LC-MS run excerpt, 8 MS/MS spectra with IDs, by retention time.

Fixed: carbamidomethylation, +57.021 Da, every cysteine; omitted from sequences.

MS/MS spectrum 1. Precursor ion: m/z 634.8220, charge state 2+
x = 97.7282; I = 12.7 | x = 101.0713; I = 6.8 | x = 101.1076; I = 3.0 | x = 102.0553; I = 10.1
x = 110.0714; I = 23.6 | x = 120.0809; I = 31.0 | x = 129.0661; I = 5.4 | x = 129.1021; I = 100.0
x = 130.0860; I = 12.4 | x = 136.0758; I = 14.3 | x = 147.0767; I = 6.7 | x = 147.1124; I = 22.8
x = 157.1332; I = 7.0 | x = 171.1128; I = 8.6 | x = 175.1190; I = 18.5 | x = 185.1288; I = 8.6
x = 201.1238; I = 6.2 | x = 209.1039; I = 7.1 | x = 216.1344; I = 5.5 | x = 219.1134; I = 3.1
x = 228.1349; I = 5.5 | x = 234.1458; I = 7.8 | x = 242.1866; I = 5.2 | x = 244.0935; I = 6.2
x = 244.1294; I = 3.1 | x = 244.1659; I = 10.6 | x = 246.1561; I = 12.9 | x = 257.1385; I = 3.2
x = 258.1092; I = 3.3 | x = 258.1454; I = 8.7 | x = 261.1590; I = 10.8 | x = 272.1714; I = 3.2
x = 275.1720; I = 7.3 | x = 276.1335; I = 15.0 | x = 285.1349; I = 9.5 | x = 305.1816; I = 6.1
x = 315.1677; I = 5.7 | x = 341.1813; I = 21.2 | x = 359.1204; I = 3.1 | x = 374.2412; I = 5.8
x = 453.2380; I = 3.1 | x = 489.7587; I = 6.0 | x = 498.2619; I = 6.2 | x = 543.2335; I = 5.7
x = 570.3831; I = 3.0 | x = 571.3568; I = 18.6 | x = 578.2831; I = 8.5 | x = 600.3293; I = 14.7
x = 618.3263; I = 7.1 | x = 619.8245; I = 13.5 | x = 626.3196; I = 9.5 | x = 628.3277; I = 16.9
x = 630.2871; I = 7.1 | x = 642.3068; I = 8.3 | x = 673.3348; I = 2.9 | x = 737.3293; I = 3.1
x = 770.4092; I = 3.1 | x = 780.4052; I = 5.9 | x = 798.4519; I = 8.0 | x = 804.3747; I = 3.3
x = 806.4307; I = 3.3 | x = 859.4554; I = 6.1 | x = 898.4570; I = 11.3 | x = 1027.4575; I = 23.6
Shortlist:
1) IKTEEEAFSSK (0.90)
Molecular formula: C55H89N13O21 | Bond coverage: 4 of 10 | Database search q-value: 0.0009 | Precursor neutral mass: 1267.629 Da
Matched peaks: 101.1076 = immonium K; 102.0553 = immonium E; 120.0809 = immonium F; 129.1021 = y1-H2O+; 130.0860 = y1-NH3+; 147.1124 = y1+; 216.1344 = y2-H2O+; 234.1458 = y2+; 242.1866 = b2+; 578.2831 = y10++; 626.3196 = prec-NH3++; 1027.4575 = y9+

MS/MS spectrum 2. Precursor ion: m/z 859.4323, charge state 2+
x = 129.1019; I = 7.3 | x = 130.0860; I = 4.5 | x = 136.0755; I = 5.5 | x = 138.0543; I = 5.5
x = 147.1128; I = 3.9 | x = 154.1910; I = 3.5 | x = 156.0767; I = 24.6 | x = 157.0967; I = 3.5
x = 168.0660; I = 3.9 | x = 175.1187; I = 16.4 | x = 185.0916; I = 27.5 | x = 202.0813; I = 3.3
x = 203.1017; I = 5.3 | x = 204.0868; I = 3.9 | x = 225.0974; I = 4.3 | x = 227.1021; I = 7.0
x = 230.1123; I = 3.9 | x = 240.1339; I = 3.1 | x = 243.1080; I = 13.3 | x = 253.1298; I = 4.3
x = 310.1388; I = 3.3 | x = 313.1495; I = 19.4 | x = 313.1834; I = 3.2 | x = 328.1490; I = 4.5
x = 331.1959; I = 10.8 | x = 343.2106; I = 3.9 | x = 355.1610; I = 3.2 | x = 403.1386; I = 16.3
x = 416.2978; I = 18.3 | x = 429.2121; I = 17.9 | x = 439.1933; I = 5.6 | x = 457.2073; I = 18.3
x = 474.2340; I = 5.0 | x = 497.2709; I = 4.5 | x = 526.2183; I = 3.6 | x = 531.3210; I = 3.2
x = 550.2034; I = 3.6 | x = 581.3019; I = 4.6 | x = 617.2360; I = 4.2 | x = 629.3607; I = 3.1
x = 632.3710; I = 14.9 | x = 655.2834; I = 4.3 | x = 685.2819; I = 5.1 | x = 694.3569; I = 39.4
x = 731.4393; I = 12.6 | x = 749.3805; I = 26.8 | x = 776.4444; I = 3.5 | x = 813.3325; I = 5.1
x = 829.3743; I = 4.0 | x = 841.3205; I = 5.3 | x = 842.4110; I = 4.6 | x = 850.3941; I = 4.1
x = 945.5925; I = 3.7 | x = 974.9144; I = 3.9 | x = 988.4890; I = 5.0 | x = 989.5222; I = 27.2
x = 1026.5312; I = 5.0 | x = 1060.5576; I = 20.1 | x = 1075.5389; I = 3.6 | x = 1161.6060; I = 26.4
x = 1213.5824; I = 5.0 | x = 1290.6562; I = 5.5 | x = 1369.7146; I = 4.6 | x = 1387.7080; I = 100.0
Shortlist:
1) TTQPETAEEVTDLKR (0.99)
Molecular formula: C71H120N20O29 | Bond coverage: 11 of 14 | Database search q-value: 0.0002 | Precursor neutral mass: 1716.850 Da
Matched peaks: 175.1187 = y1+; 185.0916 = b2-H2O+; 203.1017 = b2+; 227.1021 = int(PE); 230.1123 = int(TQ); 310.1388 = int(PET-H2O); 313.1495 = b3-H2O+; 328.1490 = int(PET); 355.1610 = int(QPE); 416.2978 = y3+; 531.3210 = y4+; 581.3019 = y10++; 632.3710 = y5+; 694.3569 = y12++; 731.4393 = y6+; 749.3805 = y13-H2O++; 989.5222 = y8+; 1060.5576 = y9+; 1161.6060 = y10+; 1290.6562 = y11+; 1387.7080 = y12+

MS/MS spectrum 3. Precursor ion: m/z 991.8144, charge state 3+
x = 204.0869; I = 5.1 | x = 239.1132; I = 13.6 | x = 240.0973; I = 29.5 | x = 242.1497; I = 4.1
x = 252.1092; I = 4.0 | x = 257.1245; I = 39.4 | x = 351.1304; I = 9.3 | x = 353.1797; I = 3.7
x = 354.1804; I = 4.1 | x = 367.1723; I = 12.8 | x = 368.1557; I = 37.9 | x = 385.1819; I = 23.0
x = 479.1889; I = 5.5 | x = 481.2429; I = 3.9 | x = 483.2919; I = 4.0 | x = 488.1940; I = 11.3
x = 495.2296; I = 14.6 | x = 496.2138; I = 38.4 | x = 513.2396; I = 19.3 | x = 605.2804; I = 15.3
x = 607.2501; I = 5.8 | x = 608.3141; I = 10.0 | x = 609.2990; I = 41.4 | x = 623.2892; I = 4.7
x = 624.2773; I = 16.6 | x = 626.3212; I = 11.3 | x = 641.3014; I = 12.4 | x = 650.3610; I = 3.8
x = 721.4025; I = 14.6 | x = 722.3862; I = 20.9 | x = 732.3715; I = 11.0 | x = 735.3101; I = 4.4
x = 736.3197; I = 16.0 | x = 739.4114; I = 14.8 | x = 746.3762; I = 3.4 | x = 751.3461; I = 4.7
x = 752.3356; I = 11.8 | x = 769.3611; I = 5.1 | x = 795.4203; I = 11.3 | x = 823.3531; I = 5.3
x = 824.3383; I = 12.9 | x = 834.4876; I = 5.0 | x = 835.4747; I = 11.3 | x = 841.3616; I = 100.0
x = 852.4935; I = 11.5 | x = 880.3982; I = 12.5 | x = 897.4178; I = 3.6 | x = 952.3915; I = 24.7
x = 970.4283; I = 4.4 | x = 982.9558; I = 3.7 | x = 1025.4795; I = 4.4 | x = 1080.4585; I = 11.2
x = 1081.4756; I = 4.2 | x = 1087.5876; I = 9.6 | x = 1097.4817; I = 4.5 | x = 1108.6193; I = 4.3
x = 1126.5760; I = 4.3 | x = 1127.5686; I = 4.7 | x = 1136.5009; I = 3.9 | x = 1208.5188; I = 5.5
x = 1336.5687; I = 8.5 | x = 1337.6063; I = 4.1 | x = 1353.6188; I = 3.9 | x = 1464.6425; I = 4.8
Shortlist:
1) QQQQLLIQQQQQQQQQQPQQNHMS (0.90)
Molecular formula: C121H197N43O43S | Bond coverage: 11 of 23 | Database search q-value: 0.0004 | Precursor neutral mass: 2972.421 Da
Matched peaks: 239.1132 = b2-H2O+; 240.0973 = b2-NH3+; 242.1497 = int(QL); 252.1092 = int(NH); 257.1245 = b2+; 354.1804 = int(QQP); 367.1723 = b3-H2O+; 368.1557 = b3-NH3+; 385.1819 = b3+; 483.2919 = int(QQLL); 488.1940 = y4+; 495.2296 = b4-H2O+; 496.2138 = b4-NH3+; 513.2396 = b4+; 605.2804 = int(PQQNH); 608.3141 = b5-H2O+; 609.2990 = b5-NH3+; 626.3212 = b5+; 721.4025 = b6-H2O+; 722.3862 = b6-NH3+; 736.3197 = int(PQQNHM); 739.4114 = b6+; 823.3531 = y7-H2O+; 824.3383 = y7-NH3+; 834.4876 = b7-H2O+; 835.4747 = b7-NH3+; 841.3616 = y7+; 852.4935 = b7+; 952.3915 = y8-NH3+; 1080.4585 = y9-NH3+; 1097.4817 = y9+; 1108.6193 = b9+; 1208.5188 = y10-NH3+; 1336.5687 = y11-NH3+; 1353.6188 = y11+; 1464.6425 = y12-NH3+

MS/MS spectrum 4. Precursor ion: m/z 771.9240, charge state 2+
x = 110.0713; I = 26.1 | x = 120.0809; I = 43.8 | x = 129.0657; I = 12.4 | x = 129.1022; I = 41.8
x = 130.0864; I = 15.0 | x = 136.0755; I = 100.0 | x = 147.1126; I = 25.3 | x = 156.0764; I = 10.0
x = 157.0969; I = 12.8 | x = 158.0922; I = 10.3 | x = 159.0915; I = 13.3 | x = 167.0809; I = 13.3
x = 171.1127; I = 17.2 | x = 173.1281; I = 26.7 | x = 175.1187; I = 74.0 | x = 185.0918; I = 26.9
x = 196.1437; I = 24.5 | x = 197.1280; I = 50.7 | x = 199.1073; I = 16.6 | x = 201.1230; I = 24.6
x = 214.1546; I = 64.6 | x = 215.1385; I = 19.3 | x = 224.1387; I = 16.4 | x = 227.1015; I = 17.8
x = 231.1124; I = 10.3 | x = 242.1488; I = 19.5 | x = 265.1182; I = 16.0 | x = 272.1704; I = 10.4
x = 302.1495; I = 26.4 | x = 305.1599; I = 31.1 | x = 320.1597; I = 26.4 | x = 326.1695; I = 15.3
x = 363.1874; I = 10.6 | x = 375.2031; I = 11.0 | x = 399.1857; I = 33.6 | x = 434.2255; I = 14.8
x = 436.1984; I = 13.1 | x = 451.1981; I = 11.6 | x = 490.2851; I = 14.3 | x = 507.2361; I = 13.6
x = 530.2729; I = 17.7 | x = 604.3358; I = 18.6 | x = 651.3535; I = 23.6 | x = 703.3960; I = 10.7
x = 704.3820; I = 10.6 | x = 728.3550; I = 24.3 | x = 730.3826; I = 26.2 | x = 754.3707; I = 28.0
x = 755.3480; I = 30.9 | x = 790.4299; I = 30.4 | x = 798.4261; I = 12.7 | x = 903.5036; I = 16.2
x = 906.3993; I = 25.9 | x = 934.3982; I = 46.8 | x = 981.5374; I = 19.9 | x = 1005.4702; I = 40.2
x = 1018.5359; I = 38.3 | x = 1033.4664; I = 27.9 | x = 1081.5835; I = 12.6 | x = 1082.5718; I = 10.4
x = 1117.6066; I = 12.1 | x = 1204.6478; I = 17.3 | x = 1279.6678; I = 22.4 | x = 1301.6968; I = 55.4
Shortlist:
1) QLPSVDISVAVATDK (0.99)
Molecular formula: C67H115N17O24 | Bond coverage: 11 of 14 | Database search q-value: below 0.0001 | Precursor neutral mass: 1541.833 Da
Matched peaks: 129.1022 = y1-H2O+; 130.0864 = y1-NH3+; 147.1126 = y1+; 214.1546 = a2+; 224.1387 = b2-H2O+; 242.1488 = b2+; 363.1874 = y3+; 399.1857 = int(PSVD); 434.2255 = y4+; 604.3358 = y6+; 651.3535 = y13++; 703.3960 = y7+; 790.4299 = y8+; 903.5036 = y9+; 1018.5359 = y10+; 1117.6066 = y11+; 1204.6478 = y12+; 1301.6968 = y13+

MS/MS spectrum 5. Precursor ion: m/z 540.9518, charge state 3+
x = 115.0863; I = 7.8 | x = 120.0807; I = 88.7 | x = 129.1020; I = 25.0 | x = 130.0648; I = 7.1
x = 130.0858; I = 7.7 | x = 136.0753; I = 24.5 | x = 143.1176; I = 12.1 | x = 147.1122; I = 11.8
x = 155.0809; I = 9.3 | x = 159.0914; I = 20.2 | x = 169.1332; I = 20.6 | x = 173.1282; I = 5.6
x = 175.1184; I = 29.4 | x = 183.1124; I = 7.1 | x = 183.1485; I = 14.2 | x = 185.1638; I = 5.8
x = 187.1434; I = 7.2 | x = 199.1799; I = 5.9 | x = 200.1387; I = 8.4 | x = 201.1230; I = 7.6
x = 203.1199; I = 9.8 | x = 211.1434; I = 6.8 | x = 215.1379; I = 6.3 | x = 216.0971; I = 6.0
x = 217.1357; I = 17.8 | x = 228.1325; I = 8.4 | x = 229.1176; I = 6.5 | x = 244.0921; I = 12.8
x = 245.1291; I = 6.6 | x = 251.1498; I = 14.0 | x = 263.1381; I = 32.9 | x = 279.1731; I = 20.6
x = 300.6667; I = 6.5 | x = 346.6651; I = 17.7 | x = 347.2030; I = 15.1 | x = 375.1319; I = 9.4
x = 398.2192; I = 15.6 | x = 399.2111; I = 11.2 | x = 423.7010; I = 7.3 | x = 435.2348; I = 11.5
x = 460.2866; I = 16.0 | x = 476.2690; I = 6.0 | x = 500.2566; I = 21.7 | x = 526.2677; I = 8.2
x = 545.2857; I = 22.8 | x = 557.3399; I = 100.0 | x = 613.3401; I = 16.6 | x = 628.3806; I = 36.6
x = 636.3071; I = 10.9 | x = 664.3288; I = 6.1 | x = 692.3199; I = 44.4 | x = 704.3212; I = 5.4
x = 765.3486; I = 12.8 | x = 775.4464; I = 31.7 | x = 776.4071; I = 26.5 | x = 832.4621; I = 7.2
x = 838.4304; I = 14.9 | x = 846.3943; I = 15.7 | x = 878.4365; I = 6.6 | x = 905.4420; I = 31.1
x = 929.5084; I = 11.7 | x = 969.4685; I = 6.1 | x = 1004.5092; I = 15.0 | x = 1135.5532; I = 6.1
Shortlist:
1) LHFFM(ox)PGFAPLTAR (0.99)
Molecular formula: C78H113N19O17S | Bond coverage: 11 of 13 | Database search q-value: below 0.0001 | Precursor neutral mass: 1619.834 Da
Matched peaks: 120.0807 = immonium F; 155.0809 = int(PG); 175.1184 = y1+; 183.1485 = int(PL-CO); 187.1434 = int(LT-CO); 211.1434 = int(PL); 215.1379 = int(LT); 251.1498 = b2+; 279.1731 = y5++; 346.6651 = b5++; 347.2030 = y3+; 398.2192 = b3+; 423.7010 = b7++; 460.2866 = y4+; 545.2857 = b4+; 557.3399 = y5+; 628.3806 = y6+; 664.3288 = a5+; 692.3199 = b5+; 775.4464 = y7+; 832.4621 = y8+; 846.3943 = b7+
Likely also present: AGLNEMVEYITHSR, 3+, precursor 540.60. Ions: 399.2111 = y3+; 500.2566 = y4+; 613.3401 = y5+; 776.4071 = y6+; 905.4420 = y7+; 1004.5092 = y8+; 1135.5532 = y9+

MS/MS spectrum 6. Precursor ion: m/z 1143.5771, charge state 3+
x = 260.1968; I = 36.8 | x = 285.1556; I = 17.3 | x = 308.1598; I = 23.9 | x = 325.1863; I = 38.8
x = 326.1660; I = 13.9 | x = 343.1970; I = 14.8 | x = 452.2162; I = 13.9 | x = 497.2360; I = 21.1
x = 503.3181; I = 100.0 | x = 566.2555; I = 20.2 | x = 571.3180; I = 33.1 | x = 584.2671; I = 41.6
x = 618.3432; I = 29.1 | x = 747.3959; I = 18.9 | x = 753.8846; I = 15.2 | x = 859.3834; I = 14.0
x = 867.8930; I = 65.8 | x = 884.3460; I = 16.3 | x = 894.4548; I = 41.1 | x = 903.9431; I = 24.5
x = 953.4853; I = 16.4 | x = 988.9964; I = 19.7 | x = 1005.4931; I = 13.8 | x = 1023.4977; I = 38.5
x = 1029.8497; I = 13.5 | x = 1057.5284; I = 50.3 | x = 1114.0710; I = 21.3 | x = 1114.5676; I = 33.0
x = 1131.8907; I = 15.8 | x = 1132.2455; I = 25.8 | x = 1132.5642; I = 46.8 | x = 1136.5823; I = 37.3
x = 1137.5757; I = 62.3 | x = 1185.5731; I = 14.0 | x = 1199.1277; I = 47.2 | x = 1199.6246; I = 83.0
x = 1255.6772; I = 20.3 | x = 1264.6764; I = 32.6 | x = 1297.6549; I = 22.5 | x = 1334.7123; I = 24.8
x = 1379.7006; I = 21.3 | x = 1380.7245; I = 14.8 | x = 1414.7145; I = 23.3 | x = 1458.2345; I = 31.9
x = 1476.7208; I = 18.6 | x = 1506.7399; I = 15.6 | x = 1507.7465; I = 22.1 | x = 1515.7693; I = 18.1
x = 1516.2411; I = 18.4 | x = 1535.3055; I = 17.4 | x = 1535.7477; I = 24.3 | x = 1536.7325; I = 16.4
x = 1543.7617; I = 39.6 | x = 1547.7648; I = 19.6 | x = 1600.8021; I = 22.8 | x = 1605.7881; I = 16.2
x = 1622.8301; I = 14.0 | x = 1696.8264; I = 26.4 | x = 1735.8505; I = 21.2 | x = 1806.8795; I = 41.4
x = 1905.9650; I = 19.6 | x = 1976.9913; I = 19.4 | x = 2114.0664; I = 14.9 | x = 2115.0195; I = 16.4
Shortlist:
1) QTIGNSCGTIGLIHAVANNQDKLEFEDGSVLK (0.99)
Molecular formula: C146H238N42O51S | Bond coverage: 23 of 31 | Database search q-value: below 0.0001 | Precursor neutral mass: 3427.709 Da
Matched peaks: 260.1968 = y2+; 285.1556 = int(IGN); 325.1863 = b3-H2O+; 326.1660 = b3-NH3+; 343.1970 = b3+; 497.2360 = b5-NH3+; 503.3181 = y5+; 584.2671 = b6-NH3+; 618.3432 = y6+; 747.3959 = y7+; 894.4548 = y8+; 903.9431 = y16++; 953.4853 = y17++; 988.9964 = y18++; 1005.4931 = y9-H2O+; 1023.4977 = y9+; 1057.5284 = y19++; 1114.0710 = y20++; 1114.5676 = y20++ 13C; 1136.5823 = y10+; 1137.5757 = prec-H2O+++; 1185.5731 = b12-NH3+; 1199.1277 = y22++; 1199.6246 = y22++ 13C; 1255.6772 = y23++; 1264.6764 = y11+; 1297.6549 = b13-H2O+; 1334.7123 = y25++; 1379.7006 = y12+; 1414.7145 = y26++; 1458.2345 = y27++; 1506.7399 = b15-NH3+; 1507.7465 = y13+; 1535.7477 = b29++; 1543.7617 = y29++; 1605.7881 = b16-NH3+; 1622.8301 = b16+; 1735.8505 = y15+; 1806.8795 = y16+; 1905.9650 = y17+; 1976.9913 = y18+; 2114.0664 = y19+

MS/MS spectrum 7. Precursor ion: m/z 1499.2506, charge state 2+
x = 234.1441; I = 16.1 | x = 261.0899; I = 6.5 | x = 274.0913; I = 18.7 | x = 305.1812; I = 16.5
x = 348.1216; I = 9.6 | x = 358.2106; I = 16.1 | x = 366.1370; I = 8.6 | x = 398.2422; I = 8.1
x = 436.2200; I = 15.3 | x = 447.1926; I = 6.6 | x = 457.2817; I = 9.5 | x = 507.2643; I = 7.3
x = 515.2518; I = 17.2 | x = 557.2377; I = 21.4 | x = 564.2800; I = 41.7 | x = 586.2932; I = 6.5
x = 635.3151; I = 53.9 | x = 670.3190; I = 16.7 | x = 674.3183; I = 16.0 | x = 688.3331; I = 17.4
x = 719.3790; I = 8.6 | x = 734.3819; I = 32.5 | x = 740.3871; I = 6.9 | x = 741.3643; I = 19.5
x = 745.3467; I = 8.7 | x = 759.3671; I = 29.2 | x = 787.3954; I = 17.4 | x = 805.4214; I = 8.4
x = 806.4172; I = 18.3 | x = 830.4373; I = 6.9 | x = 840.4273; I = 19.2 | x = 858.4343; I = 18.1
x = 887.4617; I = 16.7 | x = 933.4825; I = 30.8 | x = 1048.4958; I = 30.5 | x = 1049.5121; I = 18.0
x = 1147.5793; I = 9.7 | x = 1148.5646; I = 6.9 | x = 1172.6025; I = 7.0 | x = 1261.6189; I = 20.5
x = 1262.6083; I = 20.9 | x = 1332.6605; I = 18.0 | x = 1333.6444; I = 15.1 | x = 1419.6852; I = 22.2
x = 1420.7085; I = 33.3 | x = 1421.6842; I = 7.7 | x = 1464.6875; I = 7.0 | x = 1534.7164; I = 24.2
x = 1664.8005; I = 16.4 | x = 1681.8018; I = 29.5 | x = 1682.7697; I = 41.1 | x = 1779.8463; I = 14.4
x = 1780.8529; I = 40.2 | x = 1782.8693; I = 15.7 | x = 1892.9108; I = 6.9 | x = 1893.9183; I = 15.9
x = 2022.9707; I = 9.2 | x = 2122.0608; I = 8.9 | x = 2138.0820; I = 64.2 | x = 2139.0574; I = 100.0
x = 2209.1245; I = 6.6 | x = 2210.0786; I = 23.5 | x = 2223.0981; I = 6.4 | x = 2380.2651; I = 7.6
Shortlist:
1) TLSSSTKASIEIDSLYEGIDFYTSITR (0.90)
Molecular formula: C132H209N31O48 | Bond coverage: 9 of 26 | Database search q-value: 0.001 | Precursor neutral mass: 2996.487 Da
Matched peaks: 740.3871 = y6+; 840.4273 = b16-NH3++; 887.4617 = y7+; 1172.6025 = y10+; 1261.6189 = b23++; 1420.7085 = b14+; 1464.6875 = y12+; 1664.8005 = y14+; 1779.8463 = y15+; 1892.9108 = y16+

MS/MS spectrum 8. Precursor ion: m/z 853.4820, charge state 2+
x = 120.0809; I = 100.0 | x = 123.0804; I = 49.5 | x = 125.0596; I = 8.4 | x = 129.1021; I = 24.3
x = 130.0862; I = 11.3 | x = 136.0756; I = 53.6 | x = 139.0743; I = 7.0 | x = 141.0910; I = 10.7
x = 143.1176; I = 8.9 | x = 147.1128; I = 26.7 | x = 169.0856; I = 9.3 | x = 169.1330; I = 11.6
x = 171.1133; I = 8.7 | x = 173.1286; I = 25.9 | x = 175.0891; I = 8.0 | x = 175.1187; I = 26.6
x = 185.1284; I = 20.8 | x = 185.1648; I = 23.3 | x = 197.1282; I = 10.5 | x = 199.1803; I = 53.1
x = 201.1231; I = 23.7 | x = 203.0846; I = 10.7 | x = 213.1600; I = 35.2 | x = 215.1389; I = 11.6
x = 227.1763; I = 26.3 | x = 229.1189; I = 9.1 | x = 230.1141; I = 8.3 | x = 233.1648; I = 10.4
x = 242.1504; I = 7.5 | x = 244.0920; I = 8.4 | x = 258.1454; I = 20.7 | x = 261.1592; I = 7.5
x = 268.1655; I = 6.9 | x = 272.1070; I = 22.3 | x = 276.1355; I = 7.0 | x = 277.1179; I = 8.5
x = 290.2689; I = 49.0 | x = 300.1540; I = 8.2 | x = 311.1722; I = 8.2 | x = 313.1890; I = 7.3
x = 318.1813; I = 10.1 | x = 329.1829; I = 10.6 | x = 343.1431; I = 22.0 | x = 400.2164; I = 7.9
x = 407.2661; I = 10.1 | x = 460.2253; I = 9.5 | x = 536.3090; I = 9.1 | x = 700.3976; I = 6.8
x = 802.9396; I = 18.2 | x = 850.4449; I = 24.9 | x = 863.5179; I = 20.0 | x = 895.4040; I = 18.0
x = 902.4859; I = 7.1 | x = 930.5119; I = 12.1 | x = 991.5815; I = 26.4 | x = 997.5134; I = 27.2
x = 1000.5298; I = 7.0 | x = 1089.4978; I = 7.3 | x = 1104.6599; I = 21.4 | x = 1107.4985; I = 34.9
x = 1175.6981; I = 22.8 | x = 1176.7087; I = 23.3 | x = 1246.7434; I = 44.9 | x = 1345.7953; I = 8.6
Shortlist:
1) MASAVAAIQTLLEFLK (0.99)
Molecular formula: C78H132N18O22S | Bond coverage: 10 of 15 | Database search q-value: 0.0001 | Precursor neutral mass: 1704.949 Da
Matched peaks: 120.0809 = immonium F; 129.1021 = y1-H2O+; 130.0862 = y1-NH3+; 147.1128 = y1+; 175.0891 = a2+; 203.0846 = b2+; 230.1141 = int(ASA); 242.1504 = int(AVA); 258.1454 = int(SAV); 272.1070 = b3-H2O+; 313.1890 = int(AIQ); 329.1829 = int(ASAV); 343.1431 = b4-H2O+; 407.2661 = y3+; 460.2253 = b5+; 536.3090 = y4+; 863.5179 = y7+; 991.5815 = y8+; 1104.6599 = y9+; 1175.6981 = y10+; 1176.7087 = y10+ 13C; 1246.7434 = y11+; 1345.7953 = y12+

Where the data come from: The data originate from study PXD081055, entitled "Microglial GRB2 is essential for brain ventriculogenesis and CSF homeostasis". Origin (species): Mus musculus. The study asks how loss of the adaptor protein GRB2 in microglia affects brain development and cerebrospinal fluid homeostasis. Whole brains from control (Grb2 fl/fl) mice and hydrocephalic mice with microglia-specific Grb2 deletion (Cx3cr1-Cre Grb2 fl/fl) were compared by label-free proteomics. Experimental condition: material: whole brain; genotype: microglia-specific Grb2 knockout (Cx3cr1-Cre Grb2 fl/fl); health: hydrocephalus. The proteins underwent trypsin digestion. The instrument was Q Exactive Plus, and the fragmentation method was HCD.